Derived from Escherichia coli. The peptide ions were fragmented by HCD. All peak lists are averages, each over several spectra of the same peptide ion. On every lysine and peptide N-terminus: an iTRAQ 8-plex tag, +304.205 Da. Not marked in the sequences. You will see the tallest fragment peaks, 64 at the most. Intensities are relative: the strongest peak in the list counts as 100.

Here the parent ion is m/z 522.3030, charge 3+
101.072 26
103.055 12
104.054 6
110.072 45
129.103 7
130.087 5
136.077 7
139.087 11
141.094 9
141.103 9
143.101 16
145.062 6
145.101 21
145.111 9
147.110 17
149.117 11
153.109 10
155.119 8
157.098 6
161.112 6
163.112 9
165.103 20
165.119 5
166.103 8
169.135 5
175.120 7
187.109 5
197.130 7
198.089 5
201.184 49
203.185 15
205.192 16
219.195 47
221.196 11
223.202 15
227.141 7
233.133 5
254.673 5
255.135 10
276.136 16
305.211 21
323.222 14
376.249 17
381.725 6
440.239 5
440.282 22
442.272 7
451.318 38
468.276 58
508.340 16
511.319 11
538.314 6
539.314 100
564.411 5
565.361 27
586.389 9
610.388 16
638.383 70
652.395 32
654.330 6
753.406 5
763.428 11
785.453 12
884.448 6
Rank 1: YAVFQSGGK (99%)
Modified residues: only the fixed ones
Formula: C58[13C]14H113N17[15N]2O19
Calculated mass: 1563.8871 Da
Protein: Large ribosomal subunit protein bL21 (rplU, P0AG48)
Protein's organism: Escherichia coli
Fragment assignments: 101.072: immonium Q, 136.077: immonium Y, 145.062: int. SG, 254.673: y2^2, 276.136: int. FQ, 305.211: whole tag, 381.725: y5-H2O^2, 440.282: a1, 451.318: y1, 468.276: b1, 508.340: y2, 511.319: a2, 539.314: b2, 565.361: y3, 610.388: a3, 638.383: b3, 652.395: y4, 763.428: y5-NH3, 785.453: b4